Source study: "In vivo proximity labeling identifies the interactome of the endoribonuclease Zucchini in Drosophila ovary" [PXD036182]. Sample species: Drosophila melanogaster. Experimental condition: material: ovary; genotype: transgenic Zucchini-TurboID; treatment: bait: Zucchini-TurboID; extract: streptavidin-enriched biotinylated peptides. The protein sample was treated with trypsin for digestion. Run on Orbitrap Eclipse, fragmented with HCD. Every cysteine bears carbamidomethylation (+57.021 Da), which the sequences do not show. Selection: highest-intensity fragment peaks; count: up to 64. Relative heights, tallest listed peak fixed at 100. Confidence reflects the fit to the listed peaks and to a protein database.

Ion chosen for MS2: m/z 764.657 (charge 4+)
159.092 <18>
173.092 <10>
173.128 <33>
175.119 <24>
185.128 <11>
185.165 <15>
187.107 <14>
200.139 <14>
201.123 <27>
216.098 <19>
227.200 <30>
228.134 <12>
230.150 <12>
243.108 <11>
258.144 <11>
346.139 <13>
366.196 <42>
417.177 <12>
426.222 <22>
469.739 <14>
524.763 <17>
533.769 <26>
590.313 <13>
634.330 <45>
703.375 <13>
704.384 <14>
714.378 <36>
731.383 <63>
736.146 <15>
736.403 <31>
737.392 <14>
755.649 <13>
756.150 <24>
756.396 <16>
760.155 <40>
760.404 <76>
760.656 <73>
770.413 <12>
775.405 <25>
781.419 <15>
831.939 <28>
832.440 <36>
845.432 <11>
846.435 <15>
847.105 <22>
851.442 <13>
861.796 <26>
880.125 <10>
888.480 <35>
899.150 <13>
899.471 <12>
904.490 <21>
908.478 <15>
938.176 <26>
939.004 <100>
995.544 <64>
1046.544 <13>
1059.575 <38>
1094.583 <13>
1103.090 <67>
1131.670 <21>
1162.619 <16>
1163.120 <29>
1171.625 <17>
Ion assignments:
y1 +R 175.119
y6 634.330
y7 +P 731.383
y7^2 366.196
y8 +N 845.432
y15^2 831.939
y16^2 +L 888.480
y17^2 +T 939.004
y18^2 +L 995.544
y19^2 +Q 1059.575
y20^2 +S 1103.090
y21^2 +H 1171.625
y21^3 781.419
y24^3 +AAV 861.796
y25^3 +K 904.490
y26^3 +T 938.176
b8 714.378
b9 +H 851.442
b9^2 426.222
b10^2 +S 469.739
b11^2 +Q 533.769
b12^2 +L 590.313
b22^2 1163.120
y20-NH3^2 1094.583
y21-H2O^2 1162.619
b11-H2O^2 524.763
a3 216.098
p-H2O^4 760.155
p-NH3^4 760.404
internal AT 173.092
internal KA 200.139
internal TK 230.150
p-NH3^4 iso1 760.656
y15^2 iso1 832.440
Candidate sequences:
1. N[+0.9840]GATKAAVHSQLTLLIRGQYSNPPAYGAR (weak, 45%)
Observed mass: 3054.599 Da